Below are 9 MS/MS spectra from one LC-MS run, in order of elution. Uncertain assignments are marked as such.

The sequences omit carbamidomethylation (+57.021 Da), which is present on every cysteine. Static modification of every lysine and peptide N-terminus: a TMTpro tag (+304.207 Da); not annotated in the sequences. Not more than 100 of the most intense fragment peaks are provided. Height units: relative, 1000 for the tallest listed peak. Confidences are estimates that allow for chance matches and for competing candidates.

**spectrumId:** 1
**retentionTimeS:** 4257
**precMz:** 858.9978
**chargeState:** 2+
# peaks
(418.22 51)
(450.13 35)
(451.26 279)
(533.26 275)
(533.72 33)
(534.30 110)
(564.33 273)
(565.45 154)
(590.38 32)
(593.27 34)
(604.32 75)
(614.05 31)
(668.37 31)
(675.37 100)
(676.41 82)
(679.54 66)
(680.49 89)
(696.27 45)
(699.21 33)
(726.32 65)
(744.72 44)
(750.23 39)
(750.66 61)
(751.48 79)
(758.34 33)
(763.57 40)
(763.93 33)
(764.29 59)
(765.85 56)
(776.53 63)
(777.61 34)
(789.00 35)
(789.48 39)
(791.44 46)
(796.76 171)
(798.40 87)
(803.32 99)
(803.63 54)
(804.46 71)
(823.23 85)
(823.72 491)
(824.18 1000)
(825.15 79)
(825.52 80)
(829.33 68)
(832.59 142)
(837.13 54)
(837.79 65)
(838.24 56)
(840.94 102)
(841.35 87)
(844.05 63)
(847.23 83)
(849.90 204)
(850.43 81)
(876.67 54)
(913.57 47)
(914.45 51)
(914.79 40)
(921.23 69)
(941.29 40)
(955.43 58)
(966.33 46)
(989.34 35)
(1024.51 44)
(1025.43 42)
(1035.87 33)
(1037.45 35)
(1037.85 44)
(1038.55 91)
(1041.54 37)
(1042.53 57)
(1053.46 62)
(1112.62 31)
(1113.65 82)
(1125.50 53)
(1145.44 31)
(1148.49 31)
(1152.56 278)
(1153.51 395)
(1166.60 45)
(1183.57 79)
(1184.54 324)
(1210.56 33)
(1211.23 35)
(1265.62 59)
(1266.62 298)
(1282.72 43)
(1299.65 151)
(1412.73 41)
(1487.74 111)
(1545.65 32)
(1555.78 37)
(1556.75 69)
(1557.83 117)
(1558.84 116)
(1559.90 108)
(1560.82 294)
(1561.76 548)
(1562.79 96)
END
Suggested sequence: LDAAQYADIK selected as M+1 (95%)
Modifications: only the fixed ones; Formula: C65[13C]14H128N14[15N]4O23; Measured neutral mass: 1715.981 Da (M+1 peak)
Assigned peaks:
- y1+, 451.26
- b8+, 1152.56
- b2+, 533.26
- y2+, 564.33
- b4+, 675.37
- b5+, 803.32
- parent-NH3++, 850.43
- y8+, 1183.57
- b3+, 604.32
- b9+, 1265.62
- b1+, 418.22
- y5+, 913.57
- y8-NH3+, 1166.60
- y6-NH3+, 1024.51
- y6+, 1041.54
- b7+, 1037.45
- y7+, 1112.62

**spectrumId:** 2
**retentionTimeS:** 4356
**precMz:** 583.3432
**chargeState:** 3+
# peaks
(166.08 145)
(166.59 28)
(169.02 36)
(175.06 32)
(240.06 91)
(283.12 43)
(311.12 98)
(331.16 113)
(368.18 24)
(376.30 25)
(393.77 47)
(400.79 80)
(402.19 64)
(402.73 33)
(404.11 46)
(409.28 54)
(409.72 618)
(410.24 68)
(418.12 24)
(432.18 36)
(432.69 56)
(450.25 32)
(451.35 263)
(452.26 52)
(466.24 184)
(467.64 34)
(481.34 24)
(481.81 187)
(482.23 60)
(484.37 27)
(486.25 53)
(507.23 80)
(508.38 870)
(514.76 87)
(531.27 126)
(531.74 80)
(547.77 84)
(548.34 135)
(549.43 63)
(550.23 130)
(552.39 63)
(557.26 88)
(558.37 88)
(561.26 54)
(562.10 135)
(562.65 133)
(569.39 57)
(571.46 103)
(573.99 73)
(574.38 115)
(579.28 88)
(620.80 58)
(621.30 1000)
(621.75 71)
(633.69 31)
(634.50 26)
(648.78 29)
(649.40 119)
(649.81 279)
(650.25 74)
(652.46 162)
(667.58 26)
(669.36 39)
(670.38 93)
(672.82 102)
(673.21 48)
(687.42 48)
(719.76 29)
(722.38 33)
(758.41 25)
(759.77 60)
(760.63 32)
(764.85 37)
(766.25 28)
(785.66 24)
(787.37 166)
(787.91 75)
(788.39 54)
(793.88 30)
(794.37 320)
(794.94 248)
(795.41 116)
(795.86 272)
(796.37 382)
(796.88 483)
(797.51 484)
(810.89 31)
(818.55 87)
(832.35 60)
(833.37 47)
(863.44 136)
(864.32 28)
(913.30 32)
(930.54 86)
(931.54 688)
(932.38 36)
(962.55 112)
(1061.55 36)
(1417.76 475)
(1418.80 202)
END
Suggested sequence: VTFPGGVVLAGDRR (90%)
Modifications: only the fixed ones; Formula: C72[13C]7H131N21[15N]2O21; Measured neutral mass: 1747.008 Da
Assigned peaks:
- b12+, 1417.76
- b12+ iso1, 1418.80
- b7++, 481.81
- b13++, 787.37
- b3+, 652.46
- y2++, 166.08
- b6+, 863.44
- b8++, 531.27
- y5+, 574.38
- y2+, 331.16
- b7+, 962.55
- y13++, 672.82
- y6-NH3+, 670.38
- y5-NH3+, 557.26
- y4-NH3+, 486.25
- y6+, 687.42
- y7++, 393.77
- b1+, 404.11
- y6-H2O+, 669.36
- b8+, 1061.55
- y1+, 175.06
- b6+ iso1, 864.32
- a1+, 376.30

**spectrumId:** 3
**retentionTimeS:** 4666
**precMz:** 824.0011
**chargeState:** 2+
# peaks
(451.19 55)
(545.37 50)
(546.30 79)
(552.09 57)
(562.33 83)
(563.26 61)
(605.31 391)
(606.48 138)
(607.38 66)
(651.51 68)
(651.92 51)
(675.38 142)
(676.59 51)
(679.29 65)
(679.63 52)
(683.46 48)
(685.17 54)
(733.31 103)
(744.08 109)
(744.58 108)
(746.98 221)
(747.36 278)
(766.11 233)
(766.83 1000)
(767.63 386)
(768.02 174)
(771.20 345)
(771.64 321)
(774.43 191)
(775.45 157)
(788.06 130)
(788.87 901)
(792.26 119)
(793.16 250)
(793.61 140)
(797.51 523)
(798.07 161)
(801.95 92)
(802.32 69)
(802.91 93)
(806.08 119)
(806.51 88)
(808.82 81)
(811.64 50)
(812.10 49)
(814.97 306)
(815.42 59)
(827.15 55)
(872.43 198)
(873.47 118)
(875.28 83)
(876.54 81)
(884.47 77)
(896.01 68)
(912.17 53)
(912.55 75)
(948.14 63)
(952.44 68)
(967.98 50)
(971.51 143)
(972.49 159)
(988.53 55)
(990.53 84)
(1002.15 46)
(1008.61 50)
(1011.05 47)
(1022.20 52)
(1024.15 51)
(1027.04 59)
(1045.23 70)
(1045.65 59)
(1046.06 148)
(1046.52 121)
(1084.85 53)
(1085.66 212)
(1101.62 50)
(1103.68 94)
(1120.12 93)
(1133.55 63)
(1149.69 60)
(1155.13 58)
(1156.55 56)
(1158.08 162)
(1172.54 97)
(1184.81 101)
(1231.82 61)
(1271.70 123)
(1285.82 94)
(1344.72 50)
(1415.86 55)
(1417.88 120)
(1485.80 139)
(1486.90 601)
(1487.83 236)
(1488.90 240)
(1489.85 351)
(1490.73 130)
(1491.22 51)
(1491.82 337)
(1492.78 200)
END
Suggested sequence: GTVLVTGGLGALGAR selected as M+1 (35%)
Measured neutral mass: 1645.988 Da (M+1 peak)
Assigned peaks:
- y9+, 771.20
- y10+, 872.43
- b5+, 774.43
- y11+, 971.51
- b4+, 675.38
- y10+ iso1, 873.47
- b6+, 875.28
- b3+, 562.33

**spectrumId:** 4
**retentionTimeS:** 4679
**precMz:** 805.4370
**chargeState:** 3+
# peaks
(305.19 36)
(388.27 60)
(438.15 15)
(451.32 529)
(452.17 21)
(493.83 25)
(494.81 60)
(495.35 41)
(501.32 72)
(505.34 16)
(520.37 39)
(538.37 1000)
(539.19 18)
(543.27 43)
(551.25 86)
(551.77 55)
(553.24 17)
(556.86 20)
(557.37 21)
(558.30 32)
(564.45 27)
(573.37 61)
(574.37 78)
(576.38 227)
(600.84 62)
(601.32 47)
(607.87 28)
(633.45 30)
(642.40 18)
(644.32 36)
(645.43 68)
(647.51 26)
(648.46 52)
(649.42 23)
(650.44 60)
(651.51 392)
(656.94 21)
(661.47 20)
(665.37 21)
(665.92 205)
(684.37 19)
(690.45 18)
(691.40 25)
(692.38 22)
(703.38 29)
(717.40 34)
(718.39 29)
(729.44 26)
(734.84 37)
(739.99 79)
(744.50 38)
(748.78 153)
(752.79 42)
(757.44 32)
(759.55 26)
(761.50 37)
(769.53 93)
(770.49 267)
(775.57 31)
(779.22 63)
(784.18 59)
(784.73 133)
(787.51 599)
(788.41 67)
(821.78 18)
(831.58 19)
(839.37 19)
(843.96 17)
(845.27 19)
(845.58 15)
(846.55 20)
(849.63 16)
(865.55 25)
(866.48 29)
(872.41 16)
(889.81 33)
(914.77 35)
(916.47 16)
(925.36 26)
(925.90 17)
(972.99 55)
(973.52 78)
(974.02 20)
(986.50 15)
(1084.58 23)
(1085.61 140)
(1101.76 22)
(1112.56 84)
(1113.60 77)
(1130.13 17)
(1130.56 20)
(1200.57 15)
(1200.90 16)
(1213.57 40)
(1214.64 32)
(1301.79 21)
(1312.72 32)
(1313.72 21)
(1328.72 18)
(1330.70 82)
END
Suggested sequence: AADAGANLIVTPGLGAGVEEAGR selected as M+1 (90%)
Modifications: only the fixed ones; Formula: C97[13C]7H174N28[15N]2O35; Measured neutral mass: 2413.289 Da (M+1 peak)
Assigned peaks:
- b11++, 651.51
- b14++, 784.73
- b9++, 551.25
- y12+, 1112.56
- y5-H2O+, 543.27
- y13+, 1213.57
- b6+, 761.50
- y7+, 717.40
- y14+, 1312.72
- y13+ iso1, 1214.64
- b4+, 633.45
- b9-NH3+, 1084.58
- b9+, 1101.76
- y14+ iso1, 1313.72
- y14++, 656.94
- b11+, 1301.79

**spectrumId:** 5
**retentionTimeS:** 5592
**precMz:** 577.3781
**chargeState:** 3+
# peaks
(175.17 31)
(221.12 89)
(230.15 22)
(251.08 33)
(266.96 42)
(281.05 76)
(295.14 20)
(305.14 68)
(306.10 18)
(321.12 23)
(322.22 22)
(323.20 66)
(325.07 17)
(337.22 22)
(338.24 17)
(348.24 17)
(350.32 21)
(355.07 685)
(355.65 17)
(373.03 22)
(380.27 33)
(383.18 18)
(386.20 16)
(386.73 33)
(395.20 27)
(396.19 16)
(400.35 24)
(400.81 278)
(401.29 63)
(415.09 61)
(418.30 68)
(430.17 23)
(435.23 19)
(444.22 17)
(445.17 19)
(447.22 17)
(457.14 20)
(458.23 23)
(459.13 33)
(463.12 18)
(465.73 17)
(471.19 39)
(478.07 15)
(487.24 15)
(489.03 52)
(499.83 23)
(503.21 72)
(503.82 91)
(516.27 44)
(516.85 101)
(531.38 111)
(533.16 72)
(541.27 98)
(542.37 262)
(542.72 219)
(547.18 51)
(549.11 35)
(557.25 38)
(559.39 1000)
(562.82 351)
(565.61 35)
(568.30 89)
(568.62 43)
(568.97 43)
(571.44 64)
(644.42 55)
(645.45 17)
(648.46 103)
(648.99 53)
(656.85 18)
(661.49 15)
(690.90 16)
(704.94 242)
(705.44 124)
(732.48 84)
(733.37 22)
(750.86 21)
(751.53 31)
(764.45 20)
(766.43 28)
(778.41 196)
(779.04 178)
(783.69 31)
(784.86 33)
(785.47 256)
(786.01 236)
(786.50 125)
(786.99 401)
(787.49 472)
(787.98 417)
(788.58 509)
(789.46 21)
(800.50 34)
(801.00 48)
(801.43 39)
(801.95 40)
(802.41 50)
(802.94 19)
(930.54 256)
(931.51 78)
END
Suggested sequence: LLLRPTPSLLFR (40%)
Measured neutral mass: 1729.112 Da
Assigned peaks:
- b4++ or y10+++, 400.81
- y8+, 930.54
- b10++, 704.94
- b11++, 778.41
- b2+, 531.38
- y6+, 732.48
- y8+ iso1, 931.51
- b3+, 644.42
- b4+, 800.50
- y1+, 175.17
- y6+ iso1, 733.37
- b3+ iso1, 645.45

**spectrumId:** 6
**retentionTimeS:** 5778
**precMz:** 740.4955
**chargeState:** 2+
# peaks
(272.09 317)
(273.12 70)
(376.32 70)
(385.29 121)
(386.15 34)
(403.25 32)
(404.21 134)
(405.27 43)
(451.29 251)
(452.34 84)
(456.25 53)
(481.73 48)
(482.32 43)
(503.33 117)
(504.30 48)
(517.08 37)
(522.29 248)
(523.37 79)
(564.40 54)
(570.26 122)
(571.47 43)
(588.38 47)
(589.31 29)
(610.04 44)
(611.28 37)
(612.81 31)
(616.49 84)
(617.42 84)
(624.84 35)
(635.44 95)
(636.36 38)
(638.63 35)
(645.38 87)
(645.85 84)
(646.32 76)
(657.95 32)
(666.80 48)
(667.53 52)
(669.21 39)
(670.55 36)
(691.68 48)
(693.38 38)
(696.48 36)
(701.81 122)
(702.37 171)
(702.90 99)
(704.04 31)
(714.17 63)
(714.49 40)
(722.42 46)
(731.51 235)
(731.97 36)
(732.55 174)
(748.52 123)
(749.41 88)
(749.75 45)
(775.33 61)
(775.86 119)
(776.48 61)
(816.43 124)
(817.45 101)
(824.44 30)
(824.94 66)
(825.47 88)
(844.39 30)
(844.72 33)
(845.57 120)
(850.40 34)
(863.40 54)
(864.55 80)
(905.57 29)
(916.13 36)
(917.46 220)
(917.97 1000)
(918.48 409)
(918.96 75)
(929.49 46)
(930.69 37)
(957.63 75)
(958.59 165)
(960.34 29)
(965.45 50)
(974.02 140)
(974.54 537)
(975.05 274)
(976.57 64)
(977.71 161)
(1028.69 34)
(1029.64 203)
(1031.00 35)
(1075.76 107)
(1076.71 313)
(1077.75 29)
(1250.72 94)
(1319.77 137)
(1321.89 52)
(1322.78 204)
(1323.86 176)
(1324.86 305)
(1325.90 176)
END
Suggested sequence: VVLDLLAK selected as M+1 (90%)
Modifications: only the fixed ones; Formula: C57[13C]14H125N11[15N]4O17; Measured neutral mass: 1478.976 Da (M+1 peak)
Assigned peaks:
- y1+, 451.29
- y2+, 522.29
- y6-H2O+, 958.59
- b1+, 404.21
- y4+, 748.52
- b2+, 503.33
- y7+, 1075.76
- y3+, 635.44
- y3-H2O+, 617.42
- b3+, 616.49
- y1+ iso1, 452.34
- y2+ iso1, 523.37
- b6+, 957.63
- a1+, 376.32
- y6+, 976.57
- a3+, 588.38
- b1+ iso1, 405.27
- y3+ iso1, 636.36
- b7+, 1028.69

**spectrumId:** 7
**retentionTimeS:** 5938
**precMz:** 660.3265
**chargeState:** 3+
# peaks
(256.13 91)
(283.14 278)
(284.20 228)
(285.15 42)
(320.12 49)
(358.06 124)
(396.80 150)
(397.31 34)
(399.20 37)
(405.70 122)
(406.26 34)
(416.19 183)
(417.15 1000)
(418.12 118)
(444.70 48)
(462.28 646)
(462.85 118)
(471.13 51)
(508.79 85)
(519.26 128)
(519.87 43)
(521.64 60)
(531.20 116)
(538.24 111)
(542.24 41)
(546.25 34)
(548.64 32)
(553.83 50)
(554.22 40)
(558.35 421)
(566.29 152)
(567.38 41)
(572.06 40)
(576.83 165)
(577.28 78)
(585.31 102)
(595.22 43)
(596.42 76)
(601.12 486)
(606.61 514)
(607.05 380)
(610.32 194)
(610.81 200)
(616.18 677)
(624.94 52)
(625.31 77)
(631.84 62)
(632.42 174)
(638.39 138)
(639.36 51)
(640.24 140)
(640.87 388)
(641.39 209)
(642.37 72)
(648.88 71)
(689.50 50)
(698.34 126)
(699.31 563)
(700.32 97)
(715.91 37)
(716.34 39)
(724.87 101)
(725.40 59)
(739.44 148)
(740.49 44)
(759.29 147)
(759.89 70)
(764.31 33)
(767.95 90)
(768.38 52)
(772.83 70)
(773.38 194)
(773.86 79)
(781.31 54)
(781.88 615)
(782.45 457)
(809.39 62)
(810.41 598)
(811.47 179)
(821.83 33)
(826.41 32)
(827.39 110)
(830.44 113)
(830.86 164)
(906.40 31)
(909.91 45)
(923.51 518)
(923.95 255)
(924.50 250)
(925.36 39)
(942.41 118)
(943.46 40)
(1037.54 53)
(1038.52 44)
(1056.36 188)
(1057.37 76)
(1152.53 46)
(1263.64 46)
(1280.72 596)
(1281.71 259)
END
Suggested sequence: FWTAINDQPANPWN[+0.9840] (65%); FWTAINDQPAN[+0.9840]PWN (30%)
Measured neutral mass: 1977.958 Da
Assigned peaks for the leading candidate:
- y3+, 417.15
- b5++, 462.28
- b11++, 781.88
- b4+, 810.41
- b8+, 1280.72
- y6+, 699.31
- b8++, 640.87
- b8+ iso1, 1281.71
- b13++, 923.95
- a2+, 610.32
- y9+, 1056.36
- b4+ iso1, 811.47
- b7++, 576.83
- b12++, 830.86
- b3+, 739.44
- b2+, 638.39
- y8+, 942.41
- y3+ iso1, 418.12
- y4+, 531.20
- y7+, 827.39
- b10++, 724.87
- y6+ iso1, 700.32
- y9+ iso1, 1057.37
- b8-H2O++, 631.84
- b6+, 1037.54
- b2+ iso1, 639.36
- b9++, 689.50
- y2+, 320.12
- b8-NH3+, 1263.64
- b3+ iso1, 740.49
- b6+ iso1, 1038.52
- y8+ iso1, 943.46
- y3-H2O+, 399.20

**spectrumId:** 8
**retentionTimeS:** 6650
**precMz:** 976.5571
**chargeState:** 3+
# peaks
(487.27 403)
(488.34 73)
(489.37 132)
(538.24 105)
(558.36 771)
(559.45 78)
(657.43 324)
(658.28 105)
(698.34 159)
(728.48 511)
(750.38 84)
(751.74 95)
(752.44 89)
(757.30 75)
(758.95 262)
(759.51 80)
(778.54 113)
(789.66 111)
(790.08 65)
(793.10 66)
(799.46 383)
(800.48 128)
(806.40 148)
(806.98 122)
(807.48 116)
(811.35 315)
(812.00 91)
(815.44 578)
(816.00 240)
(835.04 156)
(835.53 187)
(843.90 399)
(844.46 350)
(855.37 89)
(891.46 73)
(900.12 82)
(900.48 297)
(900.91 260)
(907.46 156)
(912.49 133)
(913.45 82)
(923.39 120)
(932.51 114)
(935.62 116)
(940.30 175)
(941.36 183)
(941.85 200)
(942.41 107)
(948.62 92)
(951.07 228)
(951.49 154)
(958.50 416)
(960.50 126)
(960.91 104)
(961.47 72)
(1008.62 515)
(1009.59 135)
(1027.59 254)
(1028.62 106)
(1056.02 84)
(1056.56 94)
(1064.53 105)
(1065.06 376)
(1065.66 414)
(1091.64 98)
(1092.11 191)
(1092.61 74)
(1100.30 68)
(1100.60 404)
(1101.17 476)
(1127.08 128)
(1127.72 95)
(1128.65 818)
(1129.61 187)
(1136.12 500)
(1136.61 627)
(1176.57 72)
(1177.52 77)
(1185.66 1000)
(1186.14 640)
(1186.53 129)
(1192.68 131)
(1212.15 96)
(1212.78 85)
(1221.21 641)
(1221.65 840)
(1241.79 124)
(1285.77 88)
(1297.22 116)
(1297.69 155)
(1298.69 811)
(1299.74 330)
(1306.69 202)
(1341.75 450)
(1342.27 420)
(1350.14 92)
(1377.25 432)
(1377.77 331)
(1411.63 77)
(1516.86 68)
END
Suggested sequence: AIW[+3.9949]VETPSNPLLGITDIAAVAQIAR (85%)
Modifications: oxidation to kynurenine on W3; Formula: C126[13C]7H220N32[15N]2O39; Measured neutral mass: 2926.649 Da
Assigned peaks:
- b20++, 1185.66
- b21++, 1221.65
- y11+, 1128.65
- y13+, 1298.69
- y5+, 558.36
- b19++, 1136.61
- b12++, 815.44
- b6+ or b16++, 1008.62
- y7+, 728.48
- b23++, 1341.75
- b24++, 1377.25
- b18++, 1100.60
- y4+, 487.27
- b13++, 843.90
- y8+, 799.46
- b17++, 1065.06
- y13+ iso1, 1299.74
- y6+, 657.43
- y16++, 811.35
- b14++, 900.48
- y10+, 1027.59
- b15++, 951.07
- b9+, 1306.69
- y11+ iso1, 1129.61
- b5+, 907.46
- b13-H2O++, 835.04
- y9+ or y18++, 912.49
- b2+, 489.37
- b8+, 1192.68
- y8+ iso1, 800.48
- y19++, 960.50
- y12+, 1241.79
- b4+, 778.54
- y10+ iso1, 1028.62
- y6+ iso1, 658.28
- b18-H2O++, 1091.64
- y5+ iso1, 559.45
- b14-H2O++, 891.46
- y4+ iso1, 488.34
- b20-H2O++, 1176.57
- b11+, 1516.86

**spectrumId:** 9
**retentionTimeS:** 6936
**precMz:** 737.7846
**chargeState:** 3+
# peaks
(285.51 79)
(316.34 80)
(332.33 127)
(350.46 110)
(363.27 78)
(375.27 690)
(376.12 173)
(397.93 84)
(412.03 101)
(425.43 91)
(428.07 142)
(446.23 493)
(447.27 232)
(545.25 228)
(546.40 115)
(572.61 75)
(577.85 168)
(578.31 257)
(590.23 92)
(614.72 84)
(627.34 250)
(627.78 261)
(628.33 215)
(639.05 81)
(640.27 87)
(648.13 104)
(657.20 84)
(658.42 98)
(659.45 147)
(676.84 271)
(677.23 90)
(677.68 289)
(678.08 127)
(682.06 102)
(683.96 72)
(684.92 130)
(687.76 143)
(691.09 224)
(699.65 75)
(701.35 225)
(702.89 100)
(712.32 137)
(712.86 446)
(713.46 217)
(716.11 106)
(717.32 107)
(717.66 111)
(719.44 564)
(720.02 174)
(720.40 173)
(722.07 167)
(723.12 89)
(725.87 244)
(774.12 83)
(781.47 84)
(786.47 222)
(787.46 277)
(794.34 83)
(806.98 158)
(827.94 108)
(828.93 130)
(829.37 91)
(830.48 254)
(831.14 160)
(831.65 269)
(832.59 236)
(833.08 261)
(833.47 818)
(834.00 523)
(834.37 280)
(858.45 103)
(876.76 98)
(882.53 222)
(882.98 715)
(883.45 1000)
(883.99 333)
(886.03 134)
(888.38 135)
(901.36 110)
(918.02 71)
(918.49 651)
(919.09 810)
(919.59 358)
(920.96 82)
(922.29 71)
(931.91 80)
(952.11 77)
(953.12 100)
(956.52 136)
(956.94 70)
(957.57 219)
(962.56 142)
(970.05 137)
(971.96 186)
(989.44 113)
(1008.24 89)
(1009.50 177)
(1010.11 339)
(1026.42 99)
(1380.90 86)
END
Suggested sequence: NVGAALPVGAVVAQLVASLR selected as M+2 (65%); NVGAALPVGAVVAQ[+0.9840]LVASLR selected as M+1 (25%)
Measured neutral mass: 2210.332 Da (M+2 peak)
Assigned peaks for the leading candidate:
- b15++, 833.47
- b16++, 882.98
- y3+, 375.27
- b17++, 918.49
- y4+, 446.23
- b13++, 712.86
- b12++, 676.84
- b6+, 830.48
- b11++, 627.34
- y5+, 545.25
- y7+, 786.47
- y3+ iso1, 376.12
- b10++, 577.85
- y9+, 956.52
- b5+, 717.32
- y6+, 658.42

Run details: Origin (species): Streptomyces formicae. Proteins were subjected to digestion with trypsin. Which instrument and fragmentation? Orbitrap Eclipse and CID. Fragment masses are of low resolution, good to about 0.5 m/z.